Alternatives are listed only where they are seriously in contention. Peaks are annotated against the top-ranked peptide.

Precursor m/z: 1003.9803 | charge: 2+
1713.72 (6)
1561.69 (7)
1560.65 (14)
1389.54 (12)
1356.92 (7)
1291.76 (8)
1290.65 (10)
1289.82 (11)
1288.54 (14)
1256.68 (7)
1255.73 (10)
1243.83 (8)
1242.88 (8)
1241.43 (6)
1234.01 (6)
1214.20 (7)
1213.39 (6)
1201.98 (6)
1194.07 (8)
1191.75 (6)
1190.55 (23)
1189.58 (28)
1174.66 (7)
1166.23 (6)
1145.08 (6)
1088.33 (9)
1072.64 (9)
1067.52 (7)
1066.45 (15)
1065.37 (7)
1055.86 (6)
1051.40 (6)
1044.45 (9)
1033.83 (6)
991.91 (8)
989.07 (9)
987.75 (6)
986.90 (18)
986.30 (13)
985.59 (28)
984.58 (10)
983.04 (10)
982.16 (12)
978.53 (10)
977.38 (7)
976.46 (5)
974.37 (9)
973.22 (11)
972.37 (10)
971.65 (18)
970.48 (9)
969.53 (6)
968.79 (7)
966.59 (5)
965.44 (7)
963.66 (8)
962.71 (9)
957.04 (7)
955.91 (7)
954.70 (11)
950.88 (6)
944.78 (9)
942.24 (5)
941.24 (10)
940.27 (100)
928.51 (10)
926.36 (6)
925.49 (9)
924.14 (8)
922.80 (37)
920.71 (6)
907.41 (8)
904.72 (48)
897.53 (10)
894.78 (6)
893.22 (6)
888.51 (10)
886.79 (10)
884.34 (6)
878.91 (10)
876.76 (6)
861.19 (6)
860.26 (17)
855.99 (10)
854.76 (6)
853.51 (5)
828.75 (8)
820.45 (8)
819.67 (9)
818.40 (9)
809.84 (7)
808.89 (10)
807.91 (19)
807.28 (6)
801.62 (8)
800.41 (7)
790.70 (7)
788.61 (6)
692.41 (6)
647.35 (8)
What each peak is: y9 1088.33; y10 +T 1189.58; y11 +V 1288.54; y12 +T 1389.54; y14 +GN 1560.65; b8 818.40; b10 +TM(+15.99) 1066.45; b16 1713.72; b8-H2O 800.41; b10 isotope 1067.52; y10 isotope 1190.55; y14 isotope 1561.69
Best match: FADIGNTVTM(+15.99)QYEGGLFK (probable, 90%)
Modified residues: oxidation on M10 | Molecular formula: C90H135N21O29S | Explained intensity: 14% | Bond coverage: 7 of 17 | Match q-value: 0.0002 | Organism: Ceratopteris richardii | Residues the ladder does not order: F1-I4, G5-N6, Q11-L16, F17-K18

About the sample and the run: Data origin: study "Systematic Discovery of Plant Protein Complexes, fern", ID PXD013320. The sample was sourced from Ceratopteris richardii. Sample details: run type: fraction series; material: frond extract; extract: native extract, size exclusion chromatography. Proteolytic enzyme: trypsin. Instrument: Orbitrap Fusion. Fragment masses are of low resolution, good to about 0.5 m/z.